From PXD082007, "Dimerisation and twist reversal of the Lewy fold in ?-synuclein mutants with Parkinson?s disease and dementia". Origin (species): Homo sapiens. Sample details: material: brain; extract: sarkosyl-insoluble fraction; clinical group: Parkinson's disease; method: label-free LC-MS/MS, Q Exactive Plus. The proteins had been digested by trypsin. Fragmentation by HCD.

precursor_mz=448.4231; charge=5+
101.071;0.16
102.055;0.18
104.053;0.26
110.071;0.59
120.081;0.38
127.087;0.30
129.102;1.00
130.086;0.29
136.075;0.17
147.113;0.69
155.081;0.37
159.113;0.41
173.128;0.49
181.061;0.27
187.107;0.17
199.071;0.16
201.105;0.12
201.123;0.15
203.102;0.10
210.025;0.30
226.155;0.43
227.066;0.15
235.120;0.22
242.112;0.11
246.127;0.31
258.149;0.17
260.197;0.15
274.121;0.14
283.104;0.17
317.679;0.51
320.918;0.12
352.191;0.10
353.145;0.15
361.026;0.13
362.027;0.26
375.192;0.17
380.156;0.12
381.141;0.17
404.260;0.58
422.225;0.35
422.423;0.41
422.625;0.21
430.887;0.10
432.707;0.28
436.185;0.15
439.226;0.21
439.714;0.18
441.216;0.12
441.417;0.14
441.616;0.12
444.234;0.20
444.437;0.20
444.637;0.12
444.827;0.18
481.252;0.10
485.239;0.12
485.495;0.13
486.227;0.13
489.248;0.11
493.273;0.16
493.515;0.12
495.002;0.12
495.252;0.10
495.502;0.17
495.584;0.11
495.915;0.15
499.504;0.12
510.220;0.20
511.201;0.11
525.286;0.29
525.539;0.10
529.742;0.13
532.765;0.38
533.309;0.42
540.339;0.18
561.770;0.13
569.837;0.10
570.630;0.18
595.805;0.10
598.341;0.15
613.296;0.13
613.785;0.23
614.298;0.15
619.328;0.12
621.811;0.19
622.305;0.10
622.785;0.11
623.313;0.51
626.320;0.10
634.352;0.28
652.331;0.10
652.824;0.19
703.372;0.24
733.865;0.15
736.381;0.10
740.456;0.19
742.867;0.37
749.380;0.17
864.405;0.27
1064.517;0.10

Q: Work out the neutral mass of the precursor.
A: 2237.079 Da, found by subtracting 1.00728 from the m/z and multiplying the difference by 5.

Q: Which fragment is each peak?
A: 147.113 = y1, 404.260 = y3, 533.309 = y4, 634.352 = y5, 317.679 = y5(2+), 749.380 = y6, 375.192 = y6(2+), 864.405 = y7, 432.707 = y7(2+), 489.248 = y8(2+), 1064.517 = y9, 532.765 = y9(2+), 742.867 = y13(2+), 495.584 = y13(3+), 570.630 = y15(3+), 129.102 = y1-18, 130.086 = y1-17, 258.149 = y4-18(2+), 733.865 = y13-18(2+), 227.066 = b2-17, 283.104 = b3-18, 380.156 = b4-18, 381.141 = b4-17, 511.201 = b5-18, 486.227 = b9-17(2+), 529.742 = b10-17(2+), 622.305 = b12-18(2+), 622.785 = b12-17(2+), 101.071 = a1, 102.055 = imm. E, 104.053 = imm. M, 110.071 = imm. H, 495.915 = y13(3+) isotope

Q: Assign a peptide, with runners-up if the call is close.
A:
* QDGPMPKPHSVSLN[+0.9840]DTETRK, probability 0.99

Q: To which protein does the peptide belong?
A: Vesicle-associated membrane protein-associated protein A (VAPA, Q9P0L0), residues 155 to 174.

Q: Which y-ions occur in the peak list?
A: y1, y3, y4, y5, y6, y7, y8, y9, y13 and y15.

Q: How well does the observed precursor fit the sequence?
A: Theoretical m/z = 448.4222, thus error = +2.0 ppm.

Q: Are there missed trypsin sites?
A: The chain stayed uncut after R19, which makes 1.